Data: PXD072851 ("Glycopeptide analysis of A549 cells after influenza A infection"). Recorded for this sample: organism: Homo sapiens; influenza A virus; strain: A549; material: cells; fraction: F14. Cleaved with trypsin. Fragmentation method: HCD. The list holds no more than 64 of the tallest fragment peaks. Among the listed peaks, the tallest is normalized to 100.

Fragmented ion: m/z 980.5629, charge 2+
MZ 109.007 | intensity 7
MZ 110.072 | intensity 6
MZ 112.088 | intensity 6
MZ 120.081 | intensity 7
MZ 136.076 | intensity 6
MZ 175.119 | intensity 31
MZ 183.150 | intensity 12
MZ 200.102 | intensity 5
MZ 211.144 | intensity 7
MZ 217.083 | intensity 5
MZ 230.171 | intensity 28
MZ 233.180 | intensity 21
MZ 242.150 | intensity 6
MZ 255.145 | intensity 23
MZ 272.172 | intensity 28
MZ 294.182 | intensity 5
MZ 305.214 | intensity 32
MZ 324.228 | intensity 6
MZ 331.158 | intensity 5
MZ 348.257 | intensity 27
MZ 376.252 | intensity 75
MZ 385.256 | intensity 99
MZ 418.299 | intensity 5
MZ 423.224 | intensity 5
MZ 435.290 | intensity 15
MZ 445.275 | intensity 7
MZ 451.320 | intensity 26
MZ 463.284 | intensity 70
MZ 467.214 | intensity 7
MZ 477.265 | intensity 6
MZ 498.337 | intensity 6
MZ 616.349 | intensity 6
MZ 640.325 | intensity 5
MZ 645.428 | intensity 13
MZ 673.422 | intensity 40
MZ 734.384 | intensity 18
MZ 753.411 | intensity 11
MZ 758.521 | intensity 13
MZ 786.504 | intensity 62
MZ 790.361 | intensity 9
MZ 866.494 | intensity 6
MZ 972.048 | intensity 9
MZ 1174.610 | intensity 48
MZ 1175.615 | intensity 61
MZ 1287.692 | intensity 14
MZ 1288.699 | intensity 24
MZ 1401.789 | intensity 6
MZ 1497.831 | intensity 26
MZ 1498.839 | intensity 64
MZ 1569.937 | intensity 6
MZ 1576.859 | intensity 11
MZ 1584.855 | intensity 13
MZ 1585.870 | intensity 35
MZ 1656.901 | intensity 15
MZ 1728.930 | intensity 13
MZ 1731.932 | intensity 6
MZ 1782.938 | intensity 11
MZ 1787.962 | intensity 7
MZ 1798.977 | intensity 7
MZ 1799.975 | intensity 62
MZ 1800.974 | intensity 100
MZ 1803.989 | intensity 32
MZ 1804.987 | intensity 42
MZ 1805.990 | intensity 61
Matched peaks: 112.09 imm. R-NH3 | 120.08 imm. F | 175.12 y1 | 183.15 int PI-CO | 211.14 int PI | 255.15 y2-NH3 | 272.17 y2 | 305.21 tag ion | 324.23 int PIL | 348.26 a1 | 376.25 b1 | 385.26 y3 | 435.29 a2 | 445.28 b2-H2O | 463.28 b2 | 645.43 a4 | 673.42 b4 | 734.38 y6 | 786.50 b5 | 972.05 precursor-NH3++ | 1174.61 y10 | 1175.62 y10 M+1 | 1287.69 y11 | 1497.83 y13 | 1584.86 y14
Proposed sequence: (+304.21)-ASPILPITEFSDIPR
Estimated confidence: 99%
PTMs: a TMTpro tag on the N-terminus
Formula: C84[13C]7H147N19[15N]2O26
Calculated monoisotopic mass: 1959.1002 Da
Mass error: +5.6 ppm
Backbone bonds with an ion: 8 of 14
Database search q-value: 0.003
Source protein: Lamina-associated polypeptide 2, isoforms beta/gamma (TMPO, P42167)
Cleavage: one end was not made by the enzyme
Residues whose order the peaks leave open: P3-I4, P6-E9, F10-D12